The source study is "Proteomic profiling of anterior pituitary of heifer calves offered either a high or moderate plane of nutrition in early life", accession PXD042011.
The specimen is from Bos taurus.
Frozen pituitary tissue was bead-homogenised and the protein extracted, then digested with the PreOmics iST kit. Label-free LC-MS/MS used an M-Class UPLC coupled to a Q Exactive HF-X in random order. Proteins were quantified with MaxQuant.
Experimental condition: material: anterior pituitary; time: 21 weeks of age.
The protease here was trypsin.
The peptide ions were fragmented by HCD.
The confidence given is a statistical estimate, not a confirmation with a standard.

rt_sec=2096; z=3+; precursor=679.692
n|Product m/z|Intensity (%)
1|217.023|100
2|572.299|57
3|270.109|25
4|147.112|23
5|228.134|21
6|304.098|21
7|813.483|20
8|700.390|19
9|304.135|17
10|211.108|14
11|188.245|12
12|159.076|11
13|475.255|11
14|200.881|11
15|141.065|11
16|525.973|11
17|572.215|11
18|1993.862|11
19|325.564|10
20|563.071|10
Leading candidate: ASELGHSLNESVLKPAQEK
Assignment confidence: highly likely
PTMs: none | Theoretical neutral mass: 2036.0538 Da | Cleavages seen: 6 of 18 | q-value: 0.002 | Protein match: ADP-ribosylation factor GTPase-activating protein 1 (ARFGAP1, F1MI54) | Order not shown by the fragments: A1-S2, E3-V12, A16-E18
Peak assignments:
* 141.065 = b2-H2O
* 147.112 = y1
* 159.076 = b2
* 228.134 = internal LN
* 270.109 = b3-H2O
* 475.255 = y4
* 572.299 = y5
* 700.390 = y6
* 813.483 = y7